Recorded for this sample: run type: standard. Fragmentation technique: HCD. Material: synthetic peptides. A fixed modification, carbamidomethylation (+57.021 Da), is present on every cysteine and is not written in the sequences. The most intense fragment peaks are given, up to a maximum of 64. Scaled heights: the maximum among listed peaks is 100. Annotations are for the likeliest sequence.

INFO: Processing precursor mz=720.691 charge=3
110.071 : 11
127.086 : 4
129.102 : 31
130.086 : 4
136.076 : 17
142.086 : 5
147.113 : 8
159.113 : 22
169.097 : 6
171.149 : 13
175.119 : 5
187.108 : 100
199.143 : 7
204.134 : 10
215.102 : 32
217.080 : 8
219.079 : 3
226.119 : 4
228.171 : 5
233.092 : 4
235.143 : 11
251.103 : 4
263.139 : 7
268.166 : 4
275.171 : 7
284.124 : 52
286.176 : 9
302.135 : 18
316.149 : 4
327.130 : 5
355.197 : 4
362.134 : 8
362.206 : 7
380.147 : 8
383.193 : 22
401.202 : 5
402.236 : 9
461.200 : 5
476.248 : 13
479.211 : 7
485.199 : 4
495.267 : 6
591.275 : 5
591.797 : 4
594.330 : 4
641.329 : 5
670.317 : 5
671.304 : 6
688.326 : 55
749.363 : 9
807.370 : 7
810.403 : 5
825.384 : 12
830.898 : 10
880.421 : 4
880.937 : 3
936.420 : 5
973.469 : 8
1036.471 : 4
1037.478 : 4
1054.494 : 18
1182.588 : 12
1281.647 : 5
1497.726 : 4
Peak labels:
Imm-H	110.07
y1-H2O	129.10
y1-NH3	130.09
Imm-Y	136.08
y1	147.11
int. VV-CO	171.15
a2	187.11
int. VV	199.14
y2	204.13
b2	215.10
int. SE	217.08
int. VK	228.17
int. YS-H2O	233.09
int. VY-CO	235.14
int. YS	251.10
int. VY	263.14
int. VSV-H2O	268.17
y3	275.17
b3-H2O	284.12
int. VSV	286.18
b3	302.14
int. SEV	316.15
int. PDN	327.13
int. YSE-H2O	362.13
y4	362.21
int. YSE	380.15
b4-H2O	383.19
b4	401.20
y5	476.25
int. VYSE	479.21
int. PDNSA	485.20
int. KTQH	495.27
y6	591.28
y11++	591.80
y12++	641.33
y7-H2O	670.32
y7-NH3	671.30
y7	688.33
y14++	749.36
y8-H2O	807.37
y8	825.38
y15++	830.90
y16++	880.42
y9-NH3	936.42
y10-H2O	1036.47
y10-H2O 13C	1037.48
y10	1054.49
y11	1182.59
y12	1281.65
y14	1497.73
Suggested sequence: DVSVVYSEVKTQHPDNSAGK - 99%
Modifications: none
Elemental formula: C92H146N26O34
Monoisotopic mass: 2159.0495 Da
Matched intensity: 88%
Precursor neutral mass: 2159.051 Da